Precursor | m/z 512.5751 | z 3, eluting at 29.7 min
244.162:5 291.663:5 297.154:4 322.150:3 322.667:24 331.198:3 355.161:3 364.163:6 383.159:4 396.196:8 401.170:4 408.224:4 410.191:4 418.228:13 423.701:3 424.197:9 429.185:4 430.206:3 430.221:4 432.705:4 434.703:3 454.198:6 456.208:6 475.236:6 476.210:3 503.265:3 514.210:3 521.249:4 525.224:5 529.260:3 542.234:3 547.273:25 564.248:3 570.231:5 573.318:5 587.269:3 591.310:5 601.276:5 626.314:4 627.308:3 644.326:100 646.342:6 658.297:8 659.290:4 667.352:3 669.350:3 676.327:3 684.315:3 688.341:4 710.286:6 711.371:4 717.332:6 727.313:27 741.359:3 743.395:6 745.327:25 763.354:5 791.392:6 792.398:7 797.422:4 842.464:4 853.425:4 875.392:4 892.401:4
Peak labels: [(244.162, "y2"), (322.150, "b3-H2O"), (322.667, "y6²⁺"), (331.198, "y3"), (364.163, "b7-H2O²⁺"), (396.196, "y7²⁺"), (401.170, "int PESS"), (418.228, "y4"), (454.198, "b4"), (529.260, "y5-H2O"), (547.273, "y5"), (601.276, "b5"), (626.314, "y6-H2O"), (627.308, "y6-NH3"), (644.326, "y6"), (658.297, "b6"), (717.332, "a7"), (727.313, "b7-H2O"), (745.327, "b7"), (791.392, "y7"), (892.401, "b8")]
Best match: TTHNFGSFPESSPK (confident)
Modifications: none
Theoretical neutral mass: 1534.7052 Da
Precursor error: -1.1 ppm
Explained intensity: 61%
Cleavages seen: 9 of 13
Neutral mass: 1534.703 Da

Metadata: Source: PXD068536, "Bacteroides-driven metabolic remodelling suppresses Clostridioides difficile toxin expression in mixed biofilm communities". Taxon: Phocaeicola dorei CL02T00C15. Sample details: strain: CL02T00C15; medium: SAB+ broth. The digesting enzyme was trypsin. MS instrument: timsTOF Pro.